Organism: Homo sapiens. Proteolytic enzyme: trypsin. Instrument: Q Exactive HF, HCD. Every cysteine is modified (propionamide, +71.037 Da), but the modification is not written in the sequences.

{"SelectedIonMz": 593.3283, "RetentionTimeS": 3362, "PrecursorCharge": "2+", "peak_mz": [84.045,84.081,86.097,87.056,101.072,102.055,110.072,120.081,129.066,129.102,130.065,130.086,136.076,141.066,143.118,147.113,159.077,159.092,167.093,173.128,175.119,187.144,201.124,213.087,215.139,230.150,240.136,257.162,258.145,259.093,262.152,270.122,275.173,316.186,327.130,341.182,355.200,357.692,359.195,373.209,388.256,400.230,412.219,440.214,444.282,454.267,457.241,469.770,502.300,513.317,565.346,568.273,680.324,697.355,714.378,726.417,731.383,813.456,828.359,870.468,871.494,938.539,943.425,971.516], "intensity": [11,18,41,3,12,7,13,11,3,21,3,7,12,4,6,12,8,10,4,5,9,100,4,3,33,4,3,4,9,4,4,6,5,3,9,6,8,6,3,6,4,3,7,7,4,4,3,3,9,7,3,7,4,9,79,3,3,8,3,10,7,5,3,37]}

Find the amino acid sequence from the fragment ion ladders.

Neutral mass 1184.642 Da (precursor m/z 593.3283, 2+).

y series, C-terminal residue first, counted from water plus a proton (19.018):
y1 147.113: +128.095 = K
y2 275.173: +128.060 = Q
y3 388.256: +113.083 = L/I
y4 502.300: +114.044 = N
y6 714.378: +212.078 = possibly D + P (order not shown)
y? 870.468: +156.090 = possibly R, or G + V (order not shown)
y? 971.516: +101.048 = T
What is left from the last y ion to MH+: 214.13 = possibly L/I + T (order not shown)

Starting from a proton (1.007), the b series reads from the N-terminus:
b2 215.139: +214.132 = possibly L/I + T (order not shown)
b3 316.186: +101.047 = T
b4 373.209: +57.023 = G

Across the two ladders, b 373.209 to the complement of y 714.378: 99.07 = V

These steps get as far as [214.132]TGV[212.078]NLQK, leaving the gaps open. Read L as L or I.

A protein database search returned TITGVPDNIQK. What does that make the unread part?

The gap of 214.132 is TI, calculated 214.132.
The gap of 212.078 is PD, calculated 212.080.
The peptide's calculated mass is 1184.640 Da.

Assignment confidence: almost certain
Peak annotations: 84.045 (Imm-Q-NH3); 84.081 (Imm-K-NH3); 86.097 (Imm-L/I); 87.056 (Imm-N); 101.072 (Imm-Q); 129.102 (y(1)-H2O); 130.086 (y(1)-NH3); 141.066 (int(TG-H2O)); 147.113 (y(1)); 159.077 (int(TG)); 187.144 (a(2)); 213.087 (int(PD)); 215.139 (b(2)); 257.162 (y(2)-H2O); 258.145 (y(2)-NH3); 275.173 (y(2)); 316.186 (b(3)); 327.130 (int(PDN)); 355.200 (b(4)-H2O); 357.692 (y(6)++); 373.209 (b(4)); 388.256 (y(3)); 440.214 (int(PDNI)); 454.267 (b(5)-H2O); 502.300 (y(4)); 568.273 (int(PDNIQ)); 697.355 (y(6)-NH3); 714.378 (y(6)); 870.468 (y(8)); 971.516 (y(9))